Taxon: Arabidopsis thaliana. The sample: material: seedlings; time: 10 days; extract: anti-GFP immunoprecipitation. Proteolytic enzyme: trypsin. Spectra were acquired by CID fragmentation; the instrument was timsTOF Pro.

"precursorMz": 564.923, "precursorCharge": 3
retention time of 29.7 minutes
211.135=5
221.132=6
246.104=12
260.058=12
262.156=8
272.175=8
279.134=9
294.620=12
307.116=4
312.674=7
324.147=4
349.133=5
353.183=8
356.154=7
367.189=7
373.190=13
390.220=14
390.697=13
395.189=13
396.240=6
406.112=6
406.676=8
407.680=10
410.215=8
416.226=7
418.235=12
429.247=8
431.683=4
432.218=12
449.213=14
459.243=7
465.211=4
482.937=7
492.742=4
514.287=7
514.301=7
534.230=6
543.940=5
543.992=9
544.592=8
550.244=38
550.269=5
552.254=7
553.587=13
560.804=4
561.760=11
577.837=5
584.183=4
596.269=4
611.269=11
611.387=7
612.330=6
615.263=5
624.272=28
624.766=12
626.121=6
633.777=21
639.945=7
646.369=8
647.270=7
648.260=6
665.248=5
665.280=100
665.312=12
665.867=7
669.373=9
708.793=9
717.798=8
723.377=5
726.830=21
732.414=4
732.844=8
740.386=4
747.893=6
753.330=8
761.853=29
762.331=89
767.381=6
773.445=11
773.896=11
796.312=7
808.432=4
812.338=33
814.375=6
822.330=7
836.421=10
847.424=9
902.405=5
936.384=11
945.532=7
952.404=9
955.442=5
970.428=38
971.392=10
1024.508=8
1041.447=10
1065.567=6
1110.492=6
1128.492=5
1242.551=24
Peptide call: (cam)-LAWHSAGTFDC(cam)QSR
Confidence: 45%
Runners-up: LAWH(cam)SAGTFDC(cam)QSR (prob. 25%)
Localization is not certain.
Explained peaks (first sequence): 262.156 (y2) | 390.220 (y3) | 550.244 (y4) | 665.280 (y5) | 812.338 (y6) | 406.676 (y6^2) | 970.428 (y8) | 1041.447 (y9) | 1128.492 (y10) | 723.377 (b6) | 390.697 (b7^2) | 373.190 (y3-NH3) | 647.270 (y5-H2O) | 952.404 (y8-H2O) | 1110.492 (y10-H2O) | 624.272 (y11-H2O^2) | 624.766 (y11-NH3^2) | 717.798 (y12-NH3^2) | 753.330 (y13-NH3^2) | 410.215 (b3-H2O) | 353.183 (b6-H2O^2) | 432.218 (b8-H2O^2) | 395.189 (internal AWH)